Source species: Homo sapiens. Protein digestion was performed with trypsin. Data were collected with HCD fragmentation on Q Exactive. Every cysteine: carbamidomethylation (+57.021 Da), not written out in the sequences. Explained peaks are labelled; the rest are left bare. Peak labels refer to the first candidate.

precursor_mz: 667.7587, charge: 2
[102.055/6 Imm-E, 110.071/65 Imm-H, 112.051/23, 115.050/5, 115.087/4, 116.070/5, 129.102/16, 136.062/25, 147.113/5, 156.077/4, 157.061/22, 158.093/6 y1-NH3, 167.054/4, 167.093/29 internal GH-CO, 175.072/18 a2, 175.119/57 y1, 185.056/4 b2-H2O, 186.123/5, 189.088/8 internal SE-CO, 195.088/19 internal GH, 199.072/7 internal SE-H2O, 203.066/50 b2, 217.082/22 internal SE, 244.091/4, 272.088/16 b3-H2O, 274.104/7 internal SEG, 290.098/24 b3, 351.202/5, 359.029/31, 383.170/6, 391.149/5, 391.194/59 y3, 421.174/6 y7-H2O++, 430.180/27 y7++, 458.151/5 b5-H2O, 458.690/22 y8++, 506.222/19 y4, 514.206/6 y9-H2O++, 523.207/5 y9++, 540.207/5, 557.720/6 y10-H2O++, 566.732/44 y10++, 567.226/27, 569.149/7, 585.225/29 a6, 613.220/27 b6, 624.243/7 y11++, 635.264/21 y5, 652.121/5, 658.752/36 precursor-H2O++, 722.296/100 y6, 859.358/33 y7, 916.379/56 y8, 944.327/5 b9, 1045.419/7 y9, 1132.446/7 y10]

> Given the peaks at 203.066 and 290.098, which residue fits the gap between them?
Taking the difference yields 87.032, in agreement with serine (S), residue mass 87.032.

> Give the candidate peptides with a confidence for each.
SDSEGHSEDSER, probability 0.99

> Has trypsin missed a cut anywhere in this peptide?
Missed sites: 0.

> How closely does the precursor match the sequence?
The calculated m/z equals 667.7582; accordingly, the error equals +0.8 ppm.

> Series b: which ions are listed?
b2, b3, b6 and b9.

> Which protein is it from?
Filaggrin (FLG, P20930), residues 950 to 961.